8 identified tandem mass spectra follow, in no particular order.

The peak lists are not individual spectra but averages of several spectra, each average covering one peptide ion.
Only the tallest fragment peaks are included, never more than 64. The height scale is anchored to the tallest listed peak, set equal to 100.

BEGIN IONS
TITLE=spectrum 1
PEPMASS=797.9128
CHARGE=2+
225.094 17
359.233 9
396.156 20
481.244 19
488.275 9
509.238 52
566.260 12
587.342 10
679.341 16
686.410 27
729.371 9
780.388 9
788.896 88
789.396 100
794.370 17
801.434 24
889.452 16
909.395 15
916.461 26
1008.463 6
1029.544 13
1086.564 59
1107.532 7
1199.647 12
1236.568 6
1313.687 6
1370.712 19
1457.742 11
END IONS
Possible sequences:
1. HSGNIGLDDVVEIAR (confidence 99%)
Elemental formula: C67H111N21O24; Residues the ladder does not order: I13-R15
What each peak is: parent-NH3^2 (789.396) | parent-H2O^2 (788.896) | y_10 (1086.564) | b_5 (509.238) | y_6 (686.410) | y_8 (916.461) | y_7 (801.434) | b_4 (396.156) | a_5 (481.244) | y_13 (1370.712) | b_2 (225.094) | b_8 (794.370) | b_7 (679.341) | b_9 (909.395) | y_9 (1029.544) | b_6 (566.260) | y_11 (1199.647) | y_14 (1457.742) | y_5 (587.342) | y_3 (359.233) | y_4 (488.275) | y_14^2 (729.371) | b_11 (1107.532) | b_10 (1008.463) | y_12 (1313.687) | b_12 (1236.568)

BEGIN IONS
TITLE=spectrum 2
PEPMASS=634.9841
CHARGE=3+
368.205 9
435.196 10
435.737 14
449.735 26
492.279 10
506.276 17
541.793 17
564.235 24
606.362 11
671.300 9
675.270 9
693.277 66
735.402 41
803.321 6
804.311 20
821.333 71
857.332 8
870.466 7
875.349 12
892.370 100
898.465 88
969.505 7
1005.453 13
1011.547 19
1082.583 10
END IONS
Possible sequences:
1. KVHGLAEYIAQEEMER (confidence 99%)
Elemental formula: C82H131N23O27S; Residues the ladder does not order: K1-A6, M14-R16
What each peak is: y_7 (892.370) | b_8 (898.465) | y_6 (821.333) | y_5 (693.277) | b_7 (735.402) | b_8^2 (449.735) | y_4 (564.235) | y_6-NH3 (804.311) | b_9 (1011.547) | b_10^2 (541.793) | b_9^2 (506.276) | y_8 (1005.453) | y_7-NH3 (875.349) | b_6 (606.362) | y_3 (435.196) | b_10 (1082.583) | b_7^2 (368.205) | y_5-H2O (675.270) | a_8 (870.466) | y_6-H2O (803.321)

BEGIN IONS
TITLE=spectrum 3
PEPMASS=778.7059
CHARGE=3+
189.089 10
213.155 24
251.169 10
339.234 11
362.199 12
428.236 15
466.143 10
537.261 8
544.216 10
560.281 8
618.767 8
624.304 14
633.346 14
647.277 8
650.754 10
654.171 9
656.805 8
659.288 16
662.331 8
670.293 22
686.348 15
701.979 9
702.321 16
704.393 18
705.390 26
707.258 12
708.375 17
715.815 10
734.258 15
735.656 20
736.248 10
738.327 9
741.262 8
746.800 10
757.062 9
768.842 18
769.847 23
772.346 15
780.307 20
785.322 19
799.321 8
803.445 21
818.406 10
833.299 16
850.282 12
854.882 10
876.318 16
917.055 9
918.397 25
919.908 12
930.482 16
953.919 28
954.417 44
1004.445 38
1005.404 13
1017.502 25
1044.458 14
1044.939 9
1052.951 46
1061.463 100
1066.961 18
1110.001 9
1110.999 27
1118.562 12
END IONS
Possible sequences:
1. IVNTAEYC[+57.0215]HQTSGELAENVAK (confidence 90%)
Elemental formula: C98H156N28O36S; Residues the ladder does not order: E6-Y7, C8-Q10, G13-K21
What each peak is: y_19^2 (1061.463) | y_19-NH3^2 (1052.951) | y_17^2+i (954.417) | y_18^2 (1004.445) | y_17^2 (953.919) | y_20^2 (1110.999) | y_10 (1017.502) | y_16^2 (918.397) | b_2 (213.155) | y_9 (930.482) | b_11^2 (659.288) | y_14^2 (772.346) | b_4 (428.236) | y_11 (1118.562)

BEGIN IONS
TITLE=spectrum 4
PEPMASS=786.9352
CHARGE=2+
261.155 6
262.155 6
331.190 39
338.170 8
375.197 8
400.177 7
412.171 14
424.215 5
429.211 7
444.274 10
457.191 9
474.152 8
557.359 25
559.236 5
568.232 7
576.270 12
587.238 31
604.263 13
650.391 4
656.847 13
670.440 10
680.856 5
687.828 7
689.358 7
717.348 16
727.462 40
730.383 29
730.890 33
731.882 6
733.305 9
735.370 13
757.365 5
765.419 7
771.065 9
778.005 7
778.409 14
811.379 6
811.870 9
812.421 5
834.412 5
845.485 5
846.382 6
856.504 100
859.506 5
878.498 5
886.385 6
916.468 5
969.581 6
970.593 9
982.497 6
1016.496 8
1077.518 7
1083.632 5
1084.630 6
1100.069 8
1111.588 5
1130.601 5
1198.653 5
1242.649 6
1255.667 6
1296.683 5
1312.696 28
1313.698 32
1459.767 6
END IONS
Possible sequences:
1. IFGGDNIEGLLISPK (confidence 99%)
Elemental formula: C72H117N17O22; Residues the ladder does not order: S13-K15
What each peak is: y_8 (856.504) | y_7 (727.462) | y_3 (331.190) | y_14^2+i (730.890) | y_13+i (1313.698) | b_6-NH3 (587.238) | y_14^2 (730.383) | y_13 (1312.696) | y_5 (557.359) | b_7 (717.348) | parent-NH3^2 (778.409) | y_13^2 (656.847) | b_6 (604.263) | a_6 (576.270) | y_6 (670.440) | y_4 (444.274) | b_10 (1016.496) | b_4 (375.197) | a_7 (689.358) | internal-GDNI (400.177) | b_9-NH3 (886.385) | b_8 (846.382) | y_10+i (1084.630) | y_14 (1459.767) | y_12 (1255.667) | y_9 (969.581) | b_2 (261.155) | b_12 (1242.649) | y_10 (1083.632) | y_11 (1198.653)

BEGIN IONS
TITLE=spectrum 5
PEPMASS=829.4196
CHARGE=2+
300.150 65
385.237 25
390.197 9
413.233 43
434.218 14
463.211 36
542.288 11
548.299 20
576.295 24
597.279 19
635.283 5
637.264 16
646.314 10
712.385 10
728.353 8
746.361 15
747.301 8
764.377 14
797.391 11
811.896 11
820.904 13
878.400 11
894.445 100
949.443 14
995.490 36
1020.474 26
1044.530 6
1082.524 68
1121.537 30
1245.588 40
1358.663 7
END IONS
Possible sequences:
1. IN[+0.9840]ALYSTPSIYTDAK (confidence 99%)
Elemental formula: C75H116N16O26; Residues the ladder does not order: I1-A3, S9-I10, T12-K15
What each peak is: y_8 (894.445) | y_10 (1082.524) | b_3 (300.150) | b_4 (413.233) | y_11 (1245.588) | internal-N[+0.9840]ALY (463.211) | y_9 (995.490) | a_4 (385.237) | b_5 (576.295) | a_5 (548.299) | y_5 (597.279) | b_7-H2O (746.361) | y_4 (434.218) | b_7 (764.377) | parent-NH3^2 (820.904) | y_7 (797.391) | y_7-H2O^2 (390.197) | y_12 (1358.663)

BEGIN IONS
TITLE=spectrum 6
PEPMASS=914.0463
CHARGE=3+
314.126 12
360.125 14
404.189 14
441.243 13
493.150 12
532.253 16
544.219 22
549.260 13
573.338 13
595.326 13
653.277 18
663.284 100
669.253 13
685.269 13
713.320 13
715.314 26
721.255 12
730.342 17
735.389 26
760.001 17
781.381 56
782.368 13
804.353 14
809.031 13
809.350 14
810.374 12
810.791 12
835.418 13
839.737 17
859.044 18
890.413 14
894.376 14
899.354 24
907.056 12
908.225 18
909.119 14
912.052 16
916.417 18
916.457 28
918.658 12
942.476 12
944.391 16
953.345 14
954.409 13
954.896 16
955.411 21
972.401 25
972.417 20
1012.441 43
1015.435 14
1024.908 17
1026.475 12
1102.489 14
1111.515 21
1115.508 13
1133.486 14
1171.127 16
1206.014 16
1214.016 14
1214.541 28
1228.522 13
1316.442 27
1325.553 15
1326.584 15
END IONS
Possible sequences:
1. IYDSTDEFDDDVPTDC[+57.0215]APQDFFK (confidence 90%)
Elemental formula: C120H166N26O46S; Residues the ladder does not order: I1-D11, T14-D15, C16-A17, P18-D20, F21-K23
What each peak is: y_11^2 (663.284) | y_6 (781.381) | y_8 (1012.441) | b_11 (1316.442) | y_11 (1325.553) | y_3 (441.243) | y_10 (1228.522) | internal-PTD (314.126) | internal-FDDD (493.150)

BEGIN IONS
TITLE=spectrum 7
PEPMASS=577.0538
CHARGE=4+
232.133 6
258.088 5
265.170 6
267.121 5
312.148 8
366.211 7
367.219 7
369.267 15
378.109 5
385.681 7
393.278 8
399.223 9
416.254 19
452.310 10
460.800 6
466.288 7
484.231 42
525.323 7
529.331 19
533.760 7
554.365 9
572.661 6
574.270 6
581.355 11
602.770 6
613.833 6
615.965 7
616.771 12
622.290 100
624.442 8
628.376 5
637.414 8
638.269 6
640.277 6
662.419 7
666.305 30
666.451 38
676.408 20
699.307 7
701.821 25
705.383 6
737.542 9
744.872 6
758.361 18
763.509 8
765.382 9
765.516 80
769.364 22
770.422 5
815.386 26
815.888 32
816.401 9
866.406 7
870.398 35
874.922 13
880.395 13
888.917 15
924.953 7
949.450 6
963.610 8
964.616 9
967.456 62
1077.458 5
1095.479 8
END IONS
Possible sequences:
1. KGSYSDESLQHVALNFILAGR (confidence 99%)
Elemental formula: C102H161N29O32; Residues the ladder does not order: K1-D6, E7-Q10, L18-A19, G20-R21
What each peak is: b_15^2+i (815.888) | b_12^2 (666.305) | b_15^2 (815.386) | b_13^2 (701.821) | y_6 (676.408) | y_4 (416.254) | y_5 (529.331) | b_14^2 (758.361) | b_16^2 (888.917) | b_16-NH3^2 (880.395) | b_11^2 (616.771) | b_15^2+2i (816.401) | y_4-NH3 (399.223) | b_10 (1095.479) | b_6 (638.269) | y_5^2 (265.170) | y_2 (232.133) | b_10-H2O (1077.458)

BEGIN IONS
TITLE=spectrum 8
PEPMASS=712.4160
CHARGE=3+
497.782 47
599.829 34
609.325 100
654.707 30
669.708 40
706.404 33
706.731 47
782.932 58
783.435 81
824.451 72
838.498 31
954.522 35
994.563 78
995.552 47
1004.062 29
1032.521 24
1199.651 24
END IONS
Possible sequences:
1. KVTNKPVAVGFGISKPEHVK (confidence 90%)
Elemental formula: C98H163N27O26; Residues the ladder does not order: T3-K5, P6-A8, V9-F11, S14-K15, P16-K20
What each peak is: y_5 (609.325) | y_15^2+i (783.435) | y_9 (994.563) | y_7 (824.451) | y_15^2 (782.932) | y_9^2 (497.782) | parent-NH3^3 (706.731) | y_19-NH3^2 (995.552) | y_19^3 (669.708) | y_18^2 (954.522) | b_12^2 (599.829) | parent-H2O^3 (706.404) | b_8 (838.498) | y_19^2 (1004.062)

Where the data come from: Sample from Zea mays. MS2 fragmentation method: CID.